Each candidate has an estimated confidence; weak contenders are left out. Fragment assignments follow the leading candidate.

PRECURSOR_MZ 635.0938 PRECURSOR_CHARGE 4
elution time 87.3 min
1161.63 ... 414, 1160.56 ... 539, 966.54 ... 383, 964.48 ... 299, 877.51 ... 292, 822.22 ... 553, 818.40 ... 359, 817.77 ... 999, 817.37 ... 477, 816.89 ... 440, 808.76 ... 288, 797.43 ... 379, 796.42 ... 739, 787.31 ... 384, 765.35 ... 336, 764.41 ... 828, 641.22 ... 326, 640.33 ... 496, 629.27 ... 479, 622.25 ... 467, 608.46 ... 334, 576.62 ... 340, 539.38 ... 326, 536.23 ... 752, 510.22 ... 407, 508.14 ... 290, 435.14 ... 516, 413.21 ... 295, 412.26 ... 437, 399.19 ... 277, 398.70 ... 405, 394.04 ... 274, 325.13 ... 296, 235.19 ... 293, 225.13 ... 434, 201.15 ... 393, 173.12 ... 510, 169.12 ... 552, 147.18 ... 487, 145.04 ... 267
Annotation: y1 147.18, b2 225.13, b9 2+ 398.70, y5 435.14, y6 536.23, b6 539.38, b7 640.33, y8 764.41, y8 isotope 765.35, b17 2+ 787.31, b9 796.42, b9 isotope 797.43, y26 3+ 817.77, y17 2+ 822.22, y9 877.51, y10 964.48, b11 966.54, y12 1160.56, y12 isotope 1161.63
Match: SHSAGVTVGVAPVKSPVSIEVTGSGSK
Confidence: 99%
Other candidates: n/a
Modified residues: none
Calculated monoisotopic mass: 2536.3497 Da
Share of listed intensity explained: 55%
Protein's organism: Mus musculus
Neutral mass: 2536.346 Da

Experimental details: The sample was sourced from Mus musculus. The peptides come from proteins digested with trypsin. The fragment scans are low resolution (about ±0.5 m/z).